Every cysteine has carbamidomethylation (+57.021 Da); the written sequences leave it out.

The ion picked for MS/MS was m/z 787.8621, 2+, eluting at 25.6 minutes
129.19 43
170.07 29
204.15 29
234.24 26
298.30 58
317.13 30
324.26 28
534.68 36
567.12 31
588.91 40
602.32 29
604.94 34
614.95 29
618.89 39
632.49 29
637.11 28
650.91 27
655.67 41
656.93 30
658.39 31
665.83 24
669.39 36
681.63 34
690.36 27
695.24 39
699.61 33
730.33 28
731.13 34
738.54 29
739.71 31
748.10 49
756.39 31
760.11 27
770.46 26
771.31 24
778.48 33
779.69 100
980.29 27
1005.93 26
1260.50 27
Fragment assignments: y1-H2O at 129.19, b3-H2O at 324.26, b6 at 669.39, b7 at 756.39, prec-H2O^2 at 778.48, prec-NH3^2 at 779.69
Likeliest peptide: GHM(+15.99)NNVSSVMFHAK
Assignment confidence: highly likely
Other possibilities: none close
Chemical formula: C66H103N21O20S2
Cleavages seen: 2 of 13
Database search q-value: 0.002
Stretches of unproven order: G1-V6, S8-K14

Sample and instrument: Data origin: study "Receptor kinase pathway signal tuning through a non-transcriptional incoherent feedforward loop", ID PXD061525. The sample was sourced from Arabidopsis thaliana. Digested with trypsin. Recorded on Orbitrap Fusion. Fragment tolerance: 0.5 m/z.